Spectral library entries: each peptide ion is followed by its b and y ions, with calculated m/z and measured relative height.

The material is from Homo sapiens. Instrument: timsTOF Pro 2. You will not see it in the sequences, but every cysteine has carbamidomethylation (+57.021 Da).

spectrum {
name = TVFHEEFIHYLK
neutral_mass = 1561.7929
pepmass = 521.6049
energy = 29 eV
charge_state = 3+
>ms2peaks
201.123(6%) (b2)
260.197(82%) (y2)
337.205(91%) (y5(2+))
423.260(68%) (y3)
475.261(57%) (y7(2+))
485.251(45%) (b4)
539.782(51%) (y8(2+))
560.319(100%) (y4)
570.777(89%) (b9(2+))
608.311(75%) (y9(2+))
614.293(48%) (b5)
652.309(38%) (b10(2+))
673.403(49%) (y5)
681.846(71%) (y10(2+))
731.380(39%) (y11(2+))
743.336(99%) (b6)
820.472(36%) (y6)
890.404(41%) (b7)
949.514(54%) (y7)
1003.488(19%) (b8)
1078.557(5%) (y8)
1140.547(26%) (b9)
}

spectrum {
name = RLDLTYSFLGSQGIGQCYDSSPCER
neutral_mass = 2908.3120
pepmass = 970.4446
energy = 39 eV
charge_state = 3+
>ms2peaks
498.303(18%) (b4)
561.245(68%) (y4)
583.814(83%) (b10(2+))
587.219(66%) (y9(2+))
599.351(100%) (b5)
648.277(26%) (y5)
651.248(84%) (y10(2+))
679.759(91%) (y11(2+))
691.359(52%) (b12(2+))
719.870(91%) (b13(2+))
735.309(58%) (y6)
736.301(54%) (y12(2+))
762.414(30%) (b6)
764.811(76%) (y13(2+))
776.412(75%) (b14(2+))
804.923(74%) (b15(2+))
849.446(39%) (b7)
850.336(93%) (y7)
868.952(40%) (b16(2+))
872.357(74%) (y15(2+))
900.867(70%) (y16(2+))
948.967(8%) (b17(2+))
996.515(61%) (b8)
1013.399(44%) (y8)
1030.944(46%) (y18(2+))
1109.599(37%) (b9)
1166.620(61%) (b10)
1173.430(43%) (y9)
1175.044(76%) (b21(2+))
1301.489(22%) (y10)
1358.510(8%) (y11)
1381.711(8%) (b12)
1438.733(46%) (b13)
1551.817(23%) (b14)
}

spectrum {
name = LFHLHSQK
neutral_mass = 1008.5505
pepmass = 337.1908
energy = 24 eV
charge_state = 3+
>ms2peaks
362.203(55%) (y3)
375.206(100%) (y6(2+))
398.219(38%) (b3)
432.230(7%) (b7(2+))
499.262(52%) (y4)
612.346(45%) (y5)
749.405(32%) (y6)
}

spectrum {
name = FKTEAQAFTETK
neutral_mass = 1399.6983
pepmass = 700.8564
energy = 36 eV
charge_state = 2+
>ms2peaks
377.203(88%) (y3)
377.218(100%) (b3)
478.251(9%) (y4)
625.319(37%) (y5)
705.357(57%) (b6)
776.394(76%) (b7)
923.462(100%) (b8)
1024.510(42%) (b9)
1125.542(43%) (y10)
1254.600(62%) (b11)
}

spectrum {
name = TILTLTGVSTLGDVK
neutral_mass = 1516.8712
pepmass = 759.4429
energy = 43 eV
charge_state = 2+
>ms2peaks
215.139(33%) (b2)
246.181(26%) (y2)
328.223(40%) (b3)
361.208(15%) (y3)
418.230(28%) (y4)
429.271(20%) (b4)
531.314(15%) (y5)
542.355(19%) (b5)
632.361(20%) (y6)
643.403(24%) (b6)
700.424(12%) (b7)
719.393(100%) (y7)
799.492(11%) (b8)
818.462(43%) (y8)
875.483(66%) (y9)
886.524(14%) (b9)
976.531(72%) (y10)
1089.615(46%) (y11)
1190.663(26%) (y12)
1303.747(11%) (y13)
}

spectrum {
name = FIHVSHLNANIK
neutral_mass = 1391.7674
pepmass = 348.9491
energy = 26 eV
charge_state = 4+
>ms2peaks
260.197(50%) (y2)
398.219(58%) (b3)
405.235(69%) (y7(2+))
417.735(100%) (b7(2+))
445.277(64%) (y4)
474.756(82%) (b8(2+))
497.287(45%) (b4)
498.285(75%) (y9(2+))
510.275(40%) (b9(2+))
559.320(70%) (y5)
566.815(75%) (y10(2+))
584.319(61%) (b5)
672.404(69%) (y6)
721.378(23%) (b6)
896.495(44%) (y8)
}

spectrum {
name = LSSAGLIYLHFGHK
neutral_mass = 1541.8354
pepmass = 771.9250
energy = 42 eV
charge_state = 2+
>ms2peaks
341.193(42%) (y3)
416.214(32%) (b5)
488.262(39%) (y4)
529.298(53%) (b6)
625.320(51%) (y5)
642.382(41%) (b7)
738.405(68%) (y6)
805.445(48%) (b8)
901.468(100%) (y7)
1014.552(39%) (y8)
1055.588(33%) (b10)
1127.636(29%) (y9)
1184.657(27%) (y10)
1255.695(10%) (y11)
1342.727(29%) (y12)
1429.759(23%) (y13)
}